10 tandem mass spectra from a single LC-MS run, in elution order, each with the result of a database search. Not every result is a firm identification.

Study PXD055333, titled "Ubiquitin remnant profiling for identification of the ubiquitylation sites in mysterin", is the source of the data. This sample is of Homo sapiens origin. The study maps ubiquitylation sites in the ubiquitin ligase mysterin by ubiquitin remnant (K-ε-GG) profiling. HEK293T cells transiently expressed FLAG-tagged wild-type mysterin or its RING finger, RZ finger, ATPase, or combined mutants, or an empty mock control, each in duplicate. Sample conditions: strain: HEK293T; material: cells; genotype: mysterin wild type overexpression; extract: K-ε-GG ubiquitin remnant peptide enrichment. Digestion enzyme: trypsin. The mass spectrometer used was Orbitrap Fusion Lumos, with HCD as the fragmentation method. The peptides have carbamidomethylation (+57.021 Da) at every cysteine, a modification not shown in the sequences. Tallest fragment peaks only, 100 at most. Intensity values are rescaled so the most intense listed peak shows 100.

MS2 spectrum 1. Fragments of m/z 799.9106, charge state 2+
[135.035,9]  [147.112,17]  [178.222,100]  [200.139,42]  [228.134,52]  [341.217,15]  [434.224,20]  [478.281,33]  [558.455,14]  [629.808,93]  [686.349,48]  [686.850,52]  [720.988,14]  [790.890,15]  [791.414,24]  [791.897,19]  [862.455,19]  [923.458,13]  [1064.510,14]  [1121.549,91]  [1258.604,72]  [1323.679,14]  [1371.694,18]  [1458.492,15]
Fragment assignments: 147.112 is y1 +K | 434.224 is y4 +SAE | 862.455 is y7 +SVK[GG] | 1064.510 is y9 +SD | 1121.549 is y10 +G | 1258.604 is y11 +H | 629.808 is y11++ | 1371.694 is y12 +I | 686.349 is y12++ | 228.134 is b2 +NI | 341.217 is b3 +I | 478.281 is b4 +H | 923.458 is b9 | 1323.679 is b12 +K[GG]SA | 200.139 is a2 | 790.890 is precursor-H2O++ | 686.850 is y12++ iso1
Candidates:
* NIIHGSDSVK[GG]SAEK	0.99
Molecular formula: C66H111N21O25 | Mass error: +0.4 ppm | Share of listed intensity explained: 76% | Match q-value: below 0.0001

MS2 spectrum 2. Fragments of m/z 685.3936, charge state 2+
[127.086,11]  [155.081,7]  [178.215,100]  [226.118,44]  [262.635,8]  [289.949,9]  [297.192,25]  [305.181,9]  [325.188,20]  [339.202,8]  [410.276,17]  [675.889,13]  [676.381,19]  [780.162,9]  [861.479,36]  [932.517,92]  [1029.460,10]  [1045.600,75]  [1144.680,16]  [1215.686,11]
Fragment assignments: 305.181 is y3 +GTK | 861.479 is y8 | 932.517 is y9 +A | 1045.600 is y10 +L | 1144.680 is y11 +V | 1215.686 is y12 +A | 155.081 is b2 +GP | 226.118 is b3 +A | 325.188 is b4 +V | 127.086 is a2 | 297.192 is a4 | 676.381 is precursor-H2O++
Candidates:
* GPAVLATK[GG]AAAGTK	0.85
Molecular formula: C59H104N18O19 | Mass error: +0.1 ppm | Share of listed intensity explained: 68% | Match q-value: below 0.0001

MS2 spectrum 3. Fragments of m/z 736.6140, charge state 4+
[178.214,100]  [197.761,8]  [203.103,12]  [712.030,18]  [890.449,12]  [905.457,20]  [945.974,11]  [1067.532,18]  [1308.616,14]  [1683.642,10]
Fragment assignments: 203.103 is y3++ +EEK | 1308.616 is y11 | 890.449 is y14++ +TK[GG]K | 945.974 is y15-NH3++
Candidates:
* TETAAHSLPQQTK[GG]KPESEGYLQEEK	0.35
* TETAAHSLPQQTKK[GG]PESEGYLQEEK	0.20

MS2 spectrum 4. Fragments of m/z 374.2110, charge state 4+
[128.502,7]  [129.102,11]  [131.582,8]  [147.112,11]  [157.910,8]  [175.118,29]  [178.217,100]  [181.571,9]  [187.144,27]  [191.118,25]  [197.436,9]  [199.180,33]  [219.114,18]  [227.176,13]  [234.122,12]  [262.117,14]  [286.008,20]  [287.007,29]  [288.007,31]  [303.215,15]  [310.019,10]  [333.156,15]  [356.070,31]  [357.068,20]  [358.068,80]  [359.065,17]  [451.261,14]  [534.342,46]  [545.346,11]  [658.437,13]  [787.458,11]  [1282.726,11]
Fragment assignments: 175.118 is y1 +R | 303.215 is y2 +K | 545.346 is y3 +K[GG] | 658.437 is y4 +I | 451.261 is y6++ +NE | 219.114 is b2 +AF | 333.156 is b3 +N | 191.118 is a2
Candidates:
* AFNFLNEIK[GG]KR	0.98
Molecular formula: C68H108N20O18 | Mass error: -0.1 ppm | Share of listed intensity explained: 20% | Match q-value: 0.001

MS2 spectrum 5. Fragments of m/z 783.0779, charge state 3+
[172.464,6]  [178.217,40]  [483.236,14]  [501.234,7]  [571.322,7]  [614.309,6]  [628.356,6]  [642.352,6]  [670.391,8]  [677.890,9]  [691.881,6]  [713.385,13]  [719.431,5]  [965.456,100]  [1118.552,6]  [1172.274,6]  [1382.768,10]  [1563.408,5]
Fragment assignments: 965.456 is y9 | 483.236 is y9++ | 501.234 is b5 | 614.309 is b6 +L | 713.385 is b7 +V | 642.352 is b11++ | 1382.768 is b12 +V | 691.881 is b12++ | 571.322 is TK[GG]NL internal
Candidates:
* GKEDALVTK[GG]NLVPGESVYGEK	0.90
Molecular formula: C102H167N27O36 | Mass error: +2.2 ppm | Share of listed intensity explained: 65% | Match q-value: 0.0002

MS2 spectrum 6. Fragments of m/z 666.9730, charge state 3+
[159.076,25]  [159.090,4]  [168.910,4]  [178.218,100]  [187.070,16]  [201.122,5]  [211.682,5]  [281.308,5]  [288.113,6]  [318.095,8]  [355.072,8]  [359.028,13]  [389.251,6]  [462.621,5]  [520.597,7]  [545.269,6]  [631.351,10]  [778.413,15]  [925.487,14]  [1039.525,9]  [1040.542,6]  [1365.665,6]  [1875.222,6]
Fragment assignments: 389.251 is y2 +K[GG]K | 631.351 is y4 +NQ | 778.413 is y5 +F | 925.487 is y6 +F | 1039.525 is y7 +N | 187.070 is b2 +DA | 159.076 is a2
Candidates:
* DASDDLDDLNFFNQK[GG]K	0.90
Molecular formula: C85H127N23O33 | Mass error: +0.3 ppm | Share of listed intensity explained: 33% | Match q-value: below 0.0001

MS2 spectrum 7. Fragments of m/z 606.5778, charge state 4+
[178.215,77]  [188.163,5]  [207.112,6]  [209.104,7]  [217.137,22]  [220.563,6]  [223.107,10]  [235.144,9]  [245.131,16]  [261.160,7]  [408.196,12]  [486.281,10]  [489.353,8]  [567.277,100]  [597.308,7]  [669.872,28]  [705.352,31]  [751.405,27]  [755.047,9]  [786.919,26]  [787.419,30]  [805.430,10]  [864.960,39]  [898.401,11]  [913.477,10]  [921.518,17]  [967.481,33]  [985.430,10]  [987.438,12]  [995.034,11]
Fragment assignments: 669.872 is y11++ | 751.405 is y12++ +Y | 786.919 is y13++ +A | 864.960 is y15++ +GV | 921.518 is y16++ +L | 995.034 is y17++ +F | 223.107 is a2 | 787.419 is y13++ iso1
Candidates:
* YSALFLGVAYGATRYNYLKPR	0.90
Molecular formula: C115H171N29O29 | Mass error: +1.0 ppm | Share of listed intensity explained: 31% | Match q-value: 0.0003

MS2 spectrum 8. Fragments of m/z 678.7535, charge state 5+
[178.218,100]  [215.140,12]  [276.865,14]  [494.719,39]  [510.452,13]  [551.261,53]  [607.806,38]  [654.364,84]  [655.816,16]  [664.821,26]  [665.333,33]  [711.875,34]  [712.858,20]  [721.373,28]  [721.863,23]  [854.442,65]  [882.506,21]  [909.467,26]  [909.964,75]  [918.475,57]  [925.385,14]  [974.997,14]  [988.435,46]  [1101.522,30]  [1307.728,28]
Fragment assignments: 882.506 is y6 | 1307.728 is y10 | 654.364 is y10++ | 711.875 is y11++ +D | 854.442 is y14++ +GEV | 918.475 is y15++ +Q | 974.997 is y16++ +I | 988.435 is b8 | 494.719 is b8++ | 1101.522 is b9 +I | 551.261 is b9++ | 607.806 is b10++ +L | 664.821 is b11++ +N | 721.373 is b12++ +I | 909.467 is y15-H2O++ | 909.964 is y15-NH3++ | 655.816 is b11-H2O++ | 712.858 is b12-NH3++
Candidates:
* QTNHCYIAILNIIQGEVDPTQVHK[GG]SLQR	0.90
Molecular formula: C146H237N45O46S | Mass error: +0.0 ppm | Share of listed intensity explained: 77% | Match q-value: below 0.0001

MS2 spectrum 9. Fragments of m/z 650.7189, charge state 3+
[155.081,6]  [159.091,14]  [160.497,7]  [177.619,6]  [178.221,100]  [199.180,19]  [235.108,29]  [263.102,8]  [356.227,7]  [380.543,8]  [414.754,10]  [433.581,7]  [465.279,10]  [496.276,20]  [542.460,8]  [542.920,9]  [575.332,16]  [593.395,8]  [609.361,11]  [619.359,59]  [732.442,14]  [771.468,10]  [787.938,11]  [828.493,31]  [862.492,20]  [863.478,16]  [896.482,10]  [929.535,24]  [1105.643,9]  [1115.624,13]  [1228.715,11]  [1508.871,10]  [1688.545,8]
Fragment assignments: 771.468 is y6 | 828.493 is y7 +G | 414.754 is y7++ | 929.535 is y8 +T | 465.279 is y8++ | 1115.624 is y9 +W | 1228.715 is y10 +L | 862.492 is y15++ | 575.332 is y15+++ | 199.180 is a2 | 496.276 is PGIEV internal | 609.361 is PGIEVL internal | 159.091 is imm W
Candidates:
* LLPGIEVLWTGPK[GG]VVSK	0.50
* LLPGIEVLWTGPKVVSK[GG]	0.40

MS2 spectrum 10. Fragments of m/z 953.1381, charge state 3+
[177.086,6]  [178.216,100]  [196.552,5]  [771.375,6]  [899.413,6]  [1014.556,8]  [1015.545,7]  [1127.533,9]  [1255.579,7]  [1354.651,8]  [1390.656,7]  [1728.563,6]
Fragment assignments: 899.413 is y7 | 1127.533 is y9 +DL | 1255.579 is y10 +Q | 1354.651 is y11 +V | 771.375 is b7 | 1390.656 is b11
Candidates:
* APTIEQMK[GG]DVYIVQDLMETDLYK	0.90
Molecular formula: C126H201N29O42S2 | Mass error: -0.0 ppm | Share of listed intensity explained: 25% | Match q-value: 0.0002